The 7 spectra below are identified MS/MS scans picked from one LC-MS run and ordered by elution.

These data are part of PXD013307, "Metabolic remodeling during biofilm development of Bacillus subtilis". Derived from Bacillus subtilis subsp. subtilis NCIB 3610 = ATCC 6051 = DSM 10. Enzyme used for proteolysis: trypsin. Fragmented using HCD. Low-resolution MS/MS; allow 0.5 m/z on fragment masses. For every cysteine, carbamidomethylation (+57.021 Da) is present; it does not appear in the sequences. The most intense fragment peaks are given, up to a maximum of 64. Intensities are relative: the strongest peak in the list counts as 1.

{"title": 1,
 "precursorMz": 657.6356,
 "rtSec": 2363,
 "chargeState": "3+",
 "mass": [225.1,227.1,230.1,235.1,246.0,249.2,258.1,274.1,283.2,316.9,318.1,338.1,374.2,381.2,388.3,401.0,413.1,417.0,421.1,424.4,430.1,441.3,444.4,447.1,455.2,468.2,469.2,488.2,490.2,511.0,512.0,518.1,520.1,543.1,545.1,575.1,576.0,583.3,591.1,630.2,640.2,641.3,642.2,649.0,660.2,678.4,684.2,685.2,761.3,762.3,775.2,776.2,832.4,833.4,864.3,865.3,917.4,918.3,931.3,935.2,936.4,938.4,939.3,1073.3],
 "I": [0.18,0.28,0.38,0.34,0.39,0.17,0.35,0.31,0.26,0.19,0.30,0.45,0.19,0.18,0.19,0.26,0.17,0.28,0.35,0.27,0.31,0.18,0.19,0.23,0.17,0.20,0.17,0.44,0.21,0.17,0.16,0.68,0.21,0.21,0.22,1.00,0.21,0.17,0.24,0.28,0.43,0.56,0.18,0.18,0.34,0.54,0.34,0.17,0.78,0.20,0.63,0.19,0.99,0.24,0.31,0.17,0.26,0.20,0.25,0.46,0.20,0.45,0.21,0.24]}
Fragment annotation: 338.1 -> y2 | 227.1 -> y3++ | 641.3 -> y5 | 917.4 -> y7 | 543.1 -> y13+++ | 274.1 -> b2 | 684.2 -> b6 | 246.0 -> a2 | 642.2 -> y5 13C | 685.2 -> b6 13C | 918.3 -> y7 13C
Assignment: SWADSHQIEYITSDYR (90%)
Molecular formula: C87H123N23O30
Bonds covered: 7 of 15
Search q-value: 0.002
From protein: Uncharacterized oxidoreductase YrbE (yrbE, O05389)
Stretches of unproven order: S1-W2, D4-H6, Q7-E9, Y10-I11, T12-S13, Y15-R16

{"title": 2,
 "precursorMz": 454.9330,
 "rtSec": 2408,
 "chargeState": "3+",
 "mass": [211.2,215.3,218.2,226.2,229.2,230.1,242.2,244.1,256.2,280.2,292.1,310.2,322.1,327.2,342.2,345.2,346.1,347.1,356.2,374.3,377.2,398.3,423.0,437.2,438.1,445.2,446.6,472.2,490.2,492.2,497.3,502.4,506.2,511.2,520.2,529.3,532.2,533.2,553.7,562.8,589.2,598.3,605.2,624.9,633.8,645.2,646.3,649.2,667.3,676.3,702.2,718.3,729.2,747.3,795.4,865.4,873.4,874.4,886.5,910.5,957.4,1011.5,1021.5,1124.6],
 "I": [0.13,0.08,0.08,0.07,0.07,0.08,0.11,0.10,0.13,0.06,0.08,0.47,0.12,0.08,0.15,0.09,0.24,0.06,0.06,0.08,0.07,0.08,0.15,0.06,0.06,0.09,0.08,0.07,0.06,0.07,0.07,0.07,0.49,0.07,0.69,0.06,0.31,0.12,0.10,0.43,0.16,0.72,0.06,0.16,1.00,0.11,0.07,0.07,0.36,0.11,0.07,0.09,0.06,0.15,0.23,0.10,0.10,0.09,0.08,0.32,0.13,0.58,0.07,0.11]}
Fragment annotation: 218.2 -> y2 | 346.1 -> y4 | 445.2 -> y5 | 532.2 -> y6 | 645.2 -> y7 | 873.4 -> y9 | 437.2 -> y9++ | 215.3 -> b2 | 490.2 -> b4 | 718.3 -> b6 | 472.2 -> b4-H2O | 533.2 -> y6 13C
Assignment: ITKFPMISVGAAK (90%)
Molecular formula: C63H107N15O16S
Bonds covered: 7 of 12
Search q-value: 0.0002
From protein: Putative peptide biosynthesis protein YydG (yydG, Q45595)
Stretches of unproven order: I1-T2, K3-F4, P5-M6, G10-A11, A12-K13

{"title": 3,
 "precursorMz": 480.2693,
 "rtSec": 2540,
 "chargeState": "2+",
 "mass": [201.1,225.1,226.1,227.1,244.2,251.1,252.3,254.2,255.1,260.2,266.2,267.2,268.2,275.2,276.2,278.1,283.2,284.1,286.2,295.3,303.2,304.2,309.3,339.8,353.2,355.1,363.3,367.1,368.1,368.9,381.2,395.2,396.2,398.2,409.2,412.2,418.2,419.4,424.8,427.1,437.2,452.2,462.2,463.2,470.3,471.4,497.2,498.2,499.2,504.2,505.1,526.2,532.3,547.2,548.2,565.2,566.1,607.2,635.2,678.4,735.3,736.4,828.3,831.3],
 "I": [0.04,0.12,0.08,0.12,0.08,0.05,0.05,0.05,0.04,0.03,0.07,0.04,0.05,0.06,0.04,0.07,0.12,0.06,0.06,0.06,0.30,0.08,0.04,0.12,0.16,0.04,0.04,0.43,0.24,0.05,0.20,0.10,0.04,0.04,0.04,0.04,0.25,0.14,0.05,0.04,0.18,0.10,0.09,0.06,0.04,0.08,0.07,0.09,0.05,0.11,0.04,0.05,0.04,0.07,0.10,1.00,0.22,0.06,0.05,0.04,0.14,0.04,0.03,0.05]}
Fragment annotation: 303.2 -> y2 | 418.2 -> y3 | 565.2 -> y4 | 283.2 -> y4++ | 678.4 -> y5 | 339.8 -> y5++ | 735.3 -> y6 | 225.1 -> b2 | 395.2 -> b4 | 286.2 -> y2-NH3 | 254.2 -> a3 | 471.4 -> precursor-H2O++ | 396.2 -> b4 13C | 566.1 -> y4 13C | 736.4 -> y6 13C
Assignment: [-17.0265]-QLGIFDRK (99%)
Molecular formula: C44H70N12O12
Bonds covered: 5 of 7
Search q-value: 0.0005
From protein: N-acetylglucosamine-6-phosphate deacetylase (nagA, O34450)
Stretches of unproven order: Q1-L2, R7-K8

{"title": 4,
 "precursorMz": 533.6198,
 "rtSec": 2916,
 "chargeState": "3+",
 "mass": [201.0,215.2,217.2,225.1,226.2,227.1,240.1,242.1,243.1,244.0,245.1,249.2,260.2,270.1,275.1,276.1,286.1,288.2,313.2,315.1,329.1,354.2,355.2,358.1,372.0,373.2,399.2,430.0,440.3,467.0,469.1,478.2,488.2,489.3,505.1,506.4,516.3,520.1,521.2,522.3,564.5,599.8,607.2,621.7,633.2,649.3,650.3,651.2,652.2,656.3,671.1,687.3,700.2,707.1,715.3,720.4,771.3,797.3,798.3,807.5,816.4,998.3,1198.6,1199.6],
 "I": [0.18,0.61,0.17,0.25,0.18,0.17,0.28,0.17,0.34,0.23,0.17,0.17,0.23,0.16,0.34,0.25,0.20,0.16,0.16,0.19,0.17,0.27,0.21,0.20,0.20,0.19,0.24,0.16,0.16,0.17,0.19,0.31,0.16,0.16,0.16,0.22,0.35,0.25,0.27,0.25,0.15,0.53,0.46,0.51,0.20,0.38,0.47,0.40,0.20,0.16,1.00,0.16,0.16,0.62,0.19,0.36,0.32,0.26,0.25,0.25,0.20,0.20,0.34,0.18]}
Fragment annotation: 275.1 -> y2 | 700.2 -> y5 | 771.3 -> y6 | 998.3 -> y8 | 564.5 -> y9++ | 1198.6 -> y10 | 599.8 -> y10++ | 656.3 -> y11++ | 707.1 -> y12++ | 288.2 -> b3 | 715.3 -> b7 | 358.1 -> b7++ | 270.1 -> b3-H2O | 260.2 -> a3 | 1199.6 -> y10 13C
Assignment: SVTLAENLADYFKK (99%)
Molecular formula: C73H115N17O23
Bonds covered: 9 of 13
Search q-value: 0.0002
From protein: Nucleotide-binding protein YvcJ (yvcJ, O06973)
Stretches of unproven order: S1-V2, D10-F12

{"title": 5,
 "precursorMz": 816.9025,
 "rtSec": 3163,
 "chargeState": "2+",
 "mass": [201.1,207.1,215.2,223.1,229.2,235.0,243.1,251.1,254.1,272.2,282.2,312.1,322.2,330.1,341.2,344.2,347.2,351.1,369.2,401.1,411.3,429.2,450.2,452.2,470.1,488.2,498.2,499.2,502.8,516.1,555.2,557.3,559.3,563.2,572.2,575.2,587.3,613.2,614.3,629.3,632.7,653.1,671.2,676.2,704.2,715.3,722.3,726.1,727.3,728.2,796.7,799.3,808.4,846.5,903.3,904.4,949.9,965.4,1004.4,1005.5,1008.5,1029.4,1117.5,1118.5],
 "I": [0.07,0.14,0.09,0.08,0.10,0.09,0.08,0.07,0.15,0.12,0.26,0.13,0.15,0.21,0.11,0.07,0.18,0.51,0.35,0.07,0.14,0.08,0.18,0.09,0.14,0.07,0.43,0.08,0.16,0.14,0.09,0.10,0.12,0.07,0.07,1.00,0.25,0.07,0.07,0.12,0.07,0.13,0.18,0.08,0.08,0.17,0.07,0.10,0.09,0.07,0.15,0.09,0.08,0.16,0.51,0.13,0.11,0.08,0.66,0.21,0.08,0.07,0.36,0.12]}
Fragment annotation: 322.2 -> y2 | 450.2 -> y3 | 587.3 -> y4 | 715.3 -> y5 | 846.5 -> y6 | 903.3 -> y7 | 452.2 -> y7++ | 1004.4 -> y8 | 502.8 -> y8++ | 1117.5 -> y9 | 559.3 -> y9++ | 632.7 -> y10++ | 726.1 -> y12++ | 282.2 -> b3 | 369.2 -> b4 | 516.1 -> b5 | 629.3 -> b6 | 351.1 -> b4-H2O | 498.2 -> b5-H2O | 1029.4 -> b10-NH3 | 254.1 -> a3 | 341.2 -> a4 | 488.2 -> a5 | 904.4 -> y7 13C | 1005.5 -> y8 13C | 1118.5 -> y9 13C
Assignment: [-17.0265]-QAVSFLTGMQHQFR (99%)
Molecular formula: C73H109N21O20S
Bonds covered: 11 of 13
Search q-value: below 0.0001
From protein: Plipastatin synthase subunit C (ppsC, P39847)
Stretches of unproven order: Q1-A2, F13-R14

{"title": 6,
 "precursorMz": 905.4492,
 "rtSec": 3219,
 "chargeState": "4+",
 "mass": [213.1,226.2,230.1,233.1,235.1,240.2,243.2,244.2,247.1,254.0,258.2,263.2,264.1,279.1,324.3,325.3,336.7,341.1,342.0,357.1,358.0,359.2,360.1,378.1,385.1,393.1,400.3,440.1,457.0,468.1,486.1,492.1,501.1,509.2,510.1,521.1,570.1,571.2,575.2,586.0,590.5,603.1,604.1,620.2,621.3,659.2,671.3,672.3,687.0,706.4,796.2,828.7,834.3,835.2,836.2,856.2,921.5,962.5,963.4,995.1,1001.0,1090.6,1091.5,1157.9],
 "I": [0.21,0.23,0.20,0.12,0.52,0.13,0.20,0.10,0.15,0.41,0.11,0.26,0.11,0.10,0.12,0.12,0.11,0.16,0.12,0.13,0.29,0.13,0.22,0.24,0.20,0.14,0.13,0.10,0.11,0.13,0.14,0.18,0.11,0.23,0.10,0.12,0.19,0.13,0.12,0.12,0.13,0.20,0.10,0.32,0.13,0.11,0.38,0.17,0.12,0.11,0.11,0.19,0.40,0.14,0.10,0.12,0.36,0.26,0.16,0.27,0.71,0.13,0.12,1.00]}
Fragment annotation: 400.3 -> y3 | 570.1 -> y5 | 671.3 -> y6 | 834.3 -> y7 | 962.5 -> y8 | 1090.6 -> y9 | 921.5 -> y15++ | 263.2 -> b2 | 378.1 -> b3 | 492.1 -> b4 | 620.2 -> b5 | 226.2 -> y2-H2O | 360.1 -> b3-H2O | 603.1 -> b5-NH3 | 856.2 -> b8-NH3 | 235.1 -> a2 | 604.1 -> b5-NH3 13C | 621.3 -> b5 13C | 672.3 -> y6 13C | 835.2 -> y7 13C | 963.4 -> y8 13C
Assignment: VYDNQPGVMTNSPDFIWHVTNLQQYTGIRPK (90%)
Molecular formula: C163H244N44O48S
Bonds covered: 11 of 30
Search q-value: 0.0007
From protein: Penicillin V acylase (yxeI, P54948)
Stretches of unproven order: V1-Y2, P6-I16, W17-L22, G27-I28, R29-K31

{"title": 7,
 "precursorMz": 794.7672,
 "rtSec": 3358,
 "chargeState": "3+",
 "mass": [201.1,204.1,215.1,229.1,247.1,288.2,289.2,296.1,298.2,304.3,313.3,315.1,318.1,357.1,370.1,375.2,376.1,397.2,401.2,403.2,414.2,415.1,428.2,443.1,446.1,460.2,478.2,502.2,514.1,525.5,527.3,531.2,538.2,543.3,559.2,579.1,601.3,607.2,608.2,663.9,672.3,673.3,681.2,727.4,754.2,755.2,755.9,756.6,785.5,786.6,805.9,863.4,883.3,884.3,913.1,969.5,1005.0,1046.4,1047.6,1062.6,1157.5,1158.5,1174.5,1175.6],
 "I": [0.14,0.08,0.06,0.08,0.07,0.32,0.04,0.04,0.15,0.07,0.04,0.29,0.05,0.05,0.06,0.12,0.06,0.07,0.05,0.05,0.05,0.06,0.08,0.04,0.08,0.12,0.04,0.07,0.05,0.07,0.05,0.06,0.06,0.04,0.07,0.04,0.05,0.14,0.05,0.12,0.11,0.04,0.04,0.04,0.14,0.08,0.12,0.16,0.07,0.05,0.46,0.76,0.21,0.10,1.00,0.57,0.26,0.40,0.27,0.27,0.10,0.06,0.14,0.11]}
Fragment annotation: 502.2 -> y4 | 601.3 -> y5 | 672.3 -> y6 | 785.5 -> y7 | 727.4 -> y13++ | 755.9 -> y14++ | 805.9 -> y15++ | 863.4 -> y16++ | 969.5 -> y18++ | 1005.0 -> y19++ | 375.2 -> b4 | 446.1 -> b5 | 559.2 -> b6 | 543.3 -> b11++ | 357.1 -> b4-H2O | 428.2 -> b5-H2O | 673.3 -> y6 13C
Assignment: AGMDALVDVGRPSSIQLAVLVDR (99%)
Molecular formula: C102H176N30O33S
Bonds covered: 12 of 22
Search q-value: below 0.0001
From protein: Bifunctional protein PyrR (pyrR, P39765)
Stretches of unproven order: A1-D4, P12-Q16, L20-R23